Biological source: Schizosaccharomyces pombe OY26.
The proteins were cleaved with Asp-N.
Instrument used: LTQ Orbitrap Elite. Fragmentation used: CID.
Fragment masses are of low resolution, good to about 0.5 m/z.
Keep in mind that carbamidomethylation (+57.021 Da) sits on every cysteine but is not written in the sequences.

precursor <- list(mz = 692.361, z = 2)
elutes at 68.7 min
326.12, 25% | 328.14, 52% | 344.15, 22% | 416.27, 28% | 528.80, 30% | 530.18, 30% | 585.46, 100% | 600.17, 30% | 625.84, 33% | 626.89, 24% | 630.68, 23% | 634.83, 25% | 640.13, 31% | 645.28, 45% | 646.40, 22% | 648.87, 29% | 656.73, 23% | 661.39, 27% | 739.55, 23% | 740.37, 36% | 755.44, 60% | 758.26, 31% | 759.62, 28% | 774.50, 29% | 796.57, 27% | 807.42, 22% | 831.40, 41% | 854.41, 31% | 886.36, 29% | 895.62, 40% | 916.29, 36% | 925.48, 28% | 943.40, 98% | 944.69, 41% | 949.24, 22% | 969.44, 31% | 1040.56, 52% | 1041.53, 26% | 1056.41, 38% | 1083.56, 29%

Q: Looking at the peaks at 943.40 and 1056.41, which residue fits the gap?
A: A difference of 113.01 is observed; it matches leucine or isoleucine (L/I), residue mass 113.08.

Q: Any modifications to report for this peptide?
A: No modifications to list.

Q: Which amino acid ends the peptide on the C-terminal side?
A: Serine, i.e. S.

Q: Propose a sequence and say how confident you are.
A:
* DVLIGKIDADTHS - very strong

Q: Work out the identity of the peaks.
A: 585.46 (y11++), 943.40 (y9), 328.14 (b3), 1040.56 (b10), 645.28 (y6), 1056.41 (y10), 854.41 (b8), 758.26 (y7), 530.18 (y5), 528.80 (y10++), 886.36 (y8), 925.48 (b9), 1041.53 (b10 iso1), 634.83 (y12++), 326.12 (y3-H2O), 739.55 (b7), 646.40 (y6 iso1), 344.15 (y3)